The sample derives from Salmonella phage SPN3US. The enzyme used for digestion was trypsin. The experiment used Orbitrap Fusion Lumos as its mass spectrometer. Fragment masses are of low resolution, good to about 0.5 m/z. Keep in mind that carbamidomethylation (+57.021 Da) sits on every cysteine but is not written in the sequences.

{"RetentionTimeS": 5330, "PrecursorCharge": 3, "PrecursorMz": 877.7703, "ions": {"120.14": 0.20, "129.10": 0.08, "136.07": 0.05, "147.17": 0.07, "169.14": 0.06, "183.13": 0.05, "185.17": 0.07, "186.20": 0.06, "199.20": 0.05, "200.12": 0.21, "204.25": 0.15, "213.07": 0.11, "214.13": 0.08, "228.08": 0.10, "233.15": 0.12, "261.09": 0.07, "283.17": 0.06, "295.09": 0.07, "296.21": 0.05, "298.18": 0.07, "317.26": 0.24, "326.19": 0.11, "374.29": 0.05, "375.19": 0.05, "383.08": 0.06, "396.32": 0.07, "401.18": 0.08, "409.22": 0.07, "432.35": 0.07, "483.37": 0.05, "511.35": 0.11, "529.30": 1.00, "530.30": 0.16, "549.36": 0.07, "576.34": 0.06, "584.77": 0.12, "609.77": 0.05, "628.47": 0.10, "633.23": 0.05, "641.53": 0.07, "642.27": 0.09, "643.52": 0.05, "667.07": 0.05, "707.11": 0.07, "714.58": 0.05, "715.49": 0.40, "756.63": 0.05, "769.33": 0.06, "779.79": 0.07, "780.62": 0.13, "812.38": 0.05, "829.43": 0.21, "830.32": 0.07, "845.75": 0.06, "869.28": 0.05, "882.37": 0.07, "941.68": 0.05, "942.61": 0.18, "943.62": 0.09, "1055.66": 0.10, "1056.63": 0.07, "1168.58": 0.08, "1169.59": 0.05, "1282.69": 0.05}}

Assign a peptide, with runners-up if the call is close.
NIM[Oxidation]EAHGLTNANFM[Oxidation]IINSVPDLGK (prob. 0.99)

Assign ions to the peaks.
529.30  y5
715.49  y7
317.26  y3
829.43  y8
200.12  a2
120.14  F immonium
942.61  y9
530.30  y5+i
204.25  y2
584.77  b11^2
511.35  y5-18
628.47  y6
228.08  b2
1055.66  y10
642.27  b12^2
943.62  y9+i
129.10  y1-18
1168.58  b11
830.32  y8+i
882.37  b8
549.36  b10^2
432.35  y4
147.17  y1
1056.63  y10+i
769.33  b7
375.19  b3
1282.69  b12
1169.59  b11+i

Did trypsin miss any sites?
No.

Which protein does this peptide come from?
Uncharacterized protein (SPN3US_0022, G5DEB5), residues 150 to 173.